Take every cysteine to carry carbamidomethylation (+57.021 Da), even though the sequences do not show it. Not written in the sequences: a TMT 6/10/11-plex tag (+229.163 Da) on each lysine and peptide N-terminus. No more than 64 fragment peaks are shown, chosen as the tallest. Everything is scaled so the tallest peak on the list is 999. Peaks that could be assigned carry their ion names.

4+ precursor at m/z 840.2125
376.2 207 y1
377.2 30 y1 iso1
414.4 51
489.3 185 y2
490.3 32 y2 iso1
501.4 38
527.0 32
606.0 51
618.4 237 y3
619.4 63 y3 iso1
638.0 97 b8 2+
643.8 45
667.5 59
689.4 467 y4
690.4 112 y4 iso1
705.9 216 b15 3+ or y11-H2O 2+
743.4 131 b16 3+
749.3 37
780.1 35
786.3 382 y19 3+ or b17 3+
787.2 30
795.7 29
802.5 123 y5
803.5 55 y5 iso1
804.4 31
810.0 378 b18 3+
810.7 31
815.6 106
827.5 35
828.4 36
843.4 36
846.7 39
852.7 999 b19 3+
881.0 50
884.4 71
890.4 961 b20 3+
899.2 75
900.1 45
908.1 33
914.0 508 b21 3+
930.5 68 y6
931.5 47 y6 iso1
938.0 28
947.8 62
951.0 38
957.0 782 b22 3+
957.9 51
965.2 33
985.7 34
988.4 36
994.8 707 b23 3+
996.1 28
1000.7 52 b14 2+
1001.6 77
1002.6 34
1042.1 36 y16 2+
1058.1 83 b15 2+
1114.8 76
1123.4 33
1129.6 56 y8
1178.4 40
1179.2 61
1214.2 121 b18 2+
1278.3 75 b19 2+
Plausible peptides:
1. KLEGDASDFHEQIADLQAQIAELK at M+1 [85%]
PTMs: only the fixed ones; Formula: C140[13C]12H245N34[15N]3O47; Organism: Homo sapiens; Neutral mass: 3356.821 Da (M+1 peak); Order not fixed by the main ion series: K1-D8, F9-A14, Q17-A18

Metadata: This one is from Homo sapiens. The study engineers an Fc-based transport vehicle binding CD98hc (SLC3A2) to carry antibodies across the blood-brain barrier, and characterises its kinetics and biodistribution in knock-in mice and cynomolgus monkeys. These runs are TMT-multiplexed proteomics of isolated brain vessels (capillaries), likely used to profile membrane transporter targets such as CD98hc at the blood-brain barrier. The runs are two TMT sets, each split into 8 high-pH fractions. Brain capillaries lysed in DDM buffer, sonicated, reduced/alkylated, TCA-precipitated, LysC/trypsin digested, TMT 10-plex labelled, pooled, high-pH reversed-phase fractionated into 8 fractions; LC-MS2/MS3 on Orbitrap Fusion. Digested with trypsin. The peptide ions were fragmented by CID; the mass spectrometer was Orbitrap Fusion. Fragment m/z values are accurate only to about 0.5.